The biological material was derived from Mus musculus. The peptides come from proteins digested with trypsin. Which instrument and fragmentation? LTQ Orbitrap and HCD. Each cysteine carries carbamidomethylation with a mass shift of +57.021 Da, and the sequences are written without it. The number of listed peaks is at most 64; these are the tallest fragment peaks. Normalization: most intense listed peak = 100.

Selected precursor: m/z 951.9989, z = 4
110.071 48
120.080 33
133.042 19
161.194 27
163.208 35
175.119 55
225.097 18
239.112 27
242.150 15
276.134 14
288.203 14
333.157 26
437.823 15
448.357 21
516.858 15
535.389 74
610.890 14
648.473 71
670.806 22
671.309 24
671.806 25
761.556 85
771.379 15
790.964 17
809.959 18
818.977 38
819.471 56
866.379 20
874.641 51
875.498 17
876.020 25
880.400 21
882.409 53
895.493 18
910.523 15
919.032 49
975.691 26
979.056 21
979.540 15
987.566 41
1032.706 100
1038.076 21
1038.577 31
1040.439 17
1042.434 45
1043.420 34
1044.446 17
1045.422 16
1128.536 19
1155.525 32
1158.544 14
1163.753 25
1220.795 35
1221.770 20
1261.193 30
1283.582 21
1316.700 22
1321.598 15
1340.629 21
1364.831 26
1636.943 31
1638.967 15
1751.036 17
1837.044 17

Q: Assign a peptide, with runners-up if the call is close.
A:
1. (me2+4)-K(me2+4)EAESCDCLQGFQLTHSLGGGTGSGMGTLLISK(me2+4)IR, probability 90%

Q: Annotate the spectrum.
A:
H immonium: 110.071
F immonium: 120.080
C(cam) immonium: 133.042
y(1): 175.119
int. HS: 225.097
int. TH: 239.112
int. LQ: 242.150
int. FQ: 276.134
y(2): 288.203
int. QGF: 333.157
y(7)++: 437.823
y(3): 448.357
y(9)++: 516.858
y(4): 535.389
y(11)++: 610.890
y(5): 648.473
b(11)++: 671.806
y(6): 761.556
y(17)-H2O++: 809.959
y(17)++: 818.977
y(7): 874.641
y(18)++: 875.498
y(19)-NH3++: 910.523
y(19)++: 919.032
y(8): 975.691
y(20)-NH3++: 979.056
y(20)++: 987.566
y(9): 1032.706
y(21)++: 1038.076
y(21)++ isotope: 1038.577
b(8): 1044.446
y(10): 1163.753
y(13): 1364.831
y(17): 1636.943
y(19): 1837.044

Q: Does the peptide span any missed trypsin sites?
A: No.

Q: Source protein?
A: Tubulin beta-4A chain (Tubb4a, Q9D6F9), residues 122 to 156; number of other genes with the same peptide: 2.

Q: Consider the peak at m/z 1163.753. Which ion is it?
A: m/z 1163.753: y(10), the last 10 residues (MGTLLISKIR), charge 1+.

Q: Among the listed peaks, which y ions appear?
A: y1, y2, y3, y4, y5, y6, y7, y8, y9, y10, y11, y13, y17, y18, y19, y20 and y21.